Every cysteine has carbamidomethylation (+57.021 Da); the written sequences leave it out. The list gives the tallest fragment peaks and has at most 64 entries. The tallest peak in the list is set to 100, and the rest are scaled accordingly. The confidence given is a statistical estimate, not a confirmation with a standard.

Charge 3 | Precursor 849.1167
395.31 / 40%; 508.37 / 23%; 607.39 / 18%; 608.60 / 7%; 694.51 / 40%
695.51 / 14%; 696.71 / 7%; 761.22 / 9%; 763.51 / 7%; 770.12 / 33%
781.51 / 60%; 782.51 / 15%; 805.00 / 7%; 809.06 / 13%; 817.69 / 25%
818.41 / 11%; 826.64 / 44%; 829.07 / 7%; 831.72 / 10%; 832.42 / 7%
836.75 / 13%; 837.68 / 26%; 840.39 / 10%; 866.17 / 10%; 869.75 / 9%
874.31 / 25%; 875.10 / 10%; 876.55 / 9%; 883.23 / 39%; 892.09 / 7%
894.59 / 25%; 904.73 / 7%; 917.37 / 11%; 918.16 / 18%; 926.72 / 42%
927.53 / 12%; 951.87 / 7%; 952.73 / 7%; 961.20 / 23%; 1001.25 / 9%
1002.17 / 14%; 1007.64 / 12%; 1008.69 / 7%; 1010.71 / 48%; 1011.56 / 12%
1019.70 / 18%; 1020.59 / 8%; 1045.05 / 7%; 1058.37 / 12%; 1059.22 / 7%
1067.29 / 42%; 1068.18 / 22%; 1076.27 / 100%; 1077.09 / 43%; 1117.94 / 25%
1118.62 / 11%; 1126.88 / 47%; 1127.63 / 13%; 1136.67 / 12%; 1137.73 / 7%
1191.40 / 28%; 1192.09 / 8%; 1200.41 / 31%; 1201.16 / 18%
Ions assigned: 395.31 is y3, 508.37 is y4, 607.39 is y5 or b6, 694.51 is y6, 695.51 is y6 isotope, 763.51 is y7-H2O, 770.12 is b15^2+, 781.51 is y7, 782.51 is y7 isotope, 817.69 is b16-H2O^2+, 826.64 is b16^2+, 876.55 is y8-H2O, 883.23 is b17^2+, 894.59 is y8, 926.72 is b18^2+, 961.20 is b19-H2O^2+ or y18-H2O^2+, 1007.64 is y9, 1008.69 is y9 isotope, 1010.71 is b20-H2O^2+, 1019.70 is b20^2+, 1067.29 is b21-H2O^2+, 1076.27 is b21^2+, 1126.88 is b22^2+, 1136.67 is y10, 1137.73 is y10 isotope, 1191.40 is b23-H2O^2+, 1200.41 is b23^2+
Assignment: NGNLHAGEIATMSLELLSSVLTFK [0.90]
Modified residues: none; Molecular formula: C112H185N29O36S; Calculated mass: 2544.3258 Da; Precursor mass error: +1.0 ppm; Matched intensity: 64%; Cleavages seen: 9 of 23; Precursor neutral mass: 2544.328 Da

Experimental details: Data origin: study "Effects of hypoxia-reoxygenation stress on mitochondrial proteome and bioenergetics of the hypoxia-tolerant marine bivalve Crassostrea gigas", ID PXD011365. The sample is from Magallana gigas. Conditions of this sample: material: gill mitochondria; extract: phosphoprotein-enriched mitochondrial proteins. The protein sample was treated with trypsin for digestion. The fragment scans are low resolution (about ±0.5 m/z).